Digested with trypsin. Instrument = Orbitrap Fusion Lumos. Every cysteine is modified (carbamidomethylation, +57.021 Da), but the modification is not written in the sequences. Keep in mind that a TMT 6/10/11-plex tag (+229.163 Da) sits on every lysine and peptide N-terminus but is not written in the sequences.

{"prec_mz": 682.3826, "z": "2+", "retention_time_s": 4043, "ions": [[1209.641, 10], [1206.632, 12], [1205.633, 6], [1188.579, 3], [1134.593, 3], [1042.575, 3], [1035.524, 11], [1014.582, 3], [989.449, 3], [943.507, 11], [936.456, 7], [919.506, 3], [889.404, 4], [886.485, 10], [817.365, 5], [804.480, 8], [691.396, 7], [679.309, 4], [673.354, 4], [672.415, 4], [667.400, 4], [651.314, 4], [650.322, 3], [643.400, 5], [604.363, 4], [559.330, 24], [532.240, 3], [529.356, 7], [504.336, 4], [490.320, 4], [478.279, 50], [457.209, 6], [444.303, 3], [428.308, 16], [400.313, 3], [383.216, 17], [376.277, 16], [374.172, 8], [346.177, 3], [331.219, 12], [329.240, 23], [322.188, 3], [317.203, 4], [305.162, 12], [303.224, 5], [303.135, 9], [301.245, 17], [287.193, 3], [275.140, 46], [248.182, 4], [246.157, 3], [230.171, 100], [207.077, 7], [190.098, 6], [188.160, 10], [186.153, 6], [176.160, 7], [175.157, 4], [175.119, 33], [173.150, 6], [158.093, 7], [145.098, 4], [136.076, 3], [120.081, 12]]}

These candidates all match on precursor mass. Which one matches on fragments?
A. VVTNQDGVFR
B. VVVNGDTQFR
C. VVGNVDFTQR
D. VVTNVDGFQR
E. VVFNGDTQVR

A

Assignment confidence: 99%
Fragment annotation: 120.08 (Imm-F), 158.09 (y1-NH3), 175.12 (y1), 230.17 (tag ion), 301.25 (a1), 305.16 (y2-NH3), 322.19 (y2), 329.24 (b1), 400.31 (a2), 428.31 (b2), 478.28 (y4), 529.36 (b3), 643.40 (b4), 886.49 (b6), 936.46 (y8), 943.51 (b7), 1014.58 (a8), 1035.52 (y9), 1042.58 (b8)
Further peaks fit a co-eluting peptide: TIDLSNNK (2+), giving 376.28 (y1), 444.30 (b2), 490.32 (y2), 559.33 (b3), 604.36 (y3), 672.42 (b4), 691.40 (y4), 804.48 (y5), 919.51 (y6)